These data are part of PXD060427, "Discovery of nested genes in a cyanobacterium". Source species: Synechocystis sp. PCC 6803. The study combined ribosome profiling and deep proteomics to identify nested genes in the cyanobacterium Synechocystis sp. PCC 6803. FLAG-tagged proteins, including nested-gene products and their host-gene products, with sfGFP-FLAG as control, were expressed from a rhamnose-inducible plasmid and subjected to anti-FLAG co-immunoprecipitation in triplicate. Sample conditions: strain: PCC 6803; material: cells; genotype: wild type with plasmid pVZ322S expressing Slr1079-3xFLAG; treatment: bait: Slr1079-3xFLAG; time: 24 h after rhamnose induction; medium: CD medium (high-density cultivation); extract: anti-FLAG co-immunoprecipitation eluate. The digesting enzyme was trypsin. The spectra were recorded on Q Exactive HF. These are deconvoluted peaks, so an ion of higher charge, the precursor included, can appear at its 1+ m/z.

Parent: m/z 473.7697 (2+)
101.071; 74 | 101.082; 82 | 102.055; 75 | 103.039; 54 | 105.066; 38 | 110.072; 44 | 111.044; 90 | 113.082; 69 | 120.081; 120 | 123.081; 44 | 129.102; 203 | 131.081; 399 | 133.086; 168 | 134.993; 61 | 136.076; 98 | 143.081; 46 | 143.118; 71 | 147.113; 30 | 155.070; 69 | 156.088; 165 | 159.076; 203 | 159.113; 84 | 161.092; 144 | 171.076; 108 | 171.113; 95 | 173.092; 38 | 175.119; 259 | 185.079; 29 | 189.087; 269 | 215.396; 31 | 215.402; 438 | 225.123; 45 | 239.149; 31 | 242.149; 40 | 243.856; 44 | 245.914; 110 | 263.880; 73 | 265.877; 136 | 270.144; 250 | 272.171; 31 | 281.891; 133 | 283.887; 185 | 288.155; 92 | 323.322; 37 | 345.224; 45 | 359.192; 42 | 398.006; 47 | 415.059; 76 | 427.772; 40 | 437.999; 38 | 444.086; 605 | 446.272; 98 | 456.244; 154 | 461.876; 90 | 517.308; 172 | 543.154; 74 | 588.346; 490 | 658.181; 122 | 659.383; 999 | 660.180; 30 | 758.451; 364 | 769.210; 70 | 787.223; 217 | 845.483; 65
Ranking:
- TSVAAATGLR (0.99)
Modified residues: none; Elemental formula: C39H71N13O14; Monoisotopic mass: 945.5243 Da; Mass error: +0.5 ppm; Bonds covered: 8 of 9; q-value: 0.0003; Organism: Synechocystis sp.; Observed mass: 945.525 Da
Marked peaks: 659.383 = y7, 588.346 = y6, 758.451 = y8, 189.087 = b2, 175.119 = y1, 270.144 = b3-H2O, 517.308 = y5, 161.092 = a2, 171.076 = b2-H2O, 446.272 = y4, 288.155 = b3, 845.483 = y9, 345.224 = y3, 359.192 = b4, 242.149 = internal VAA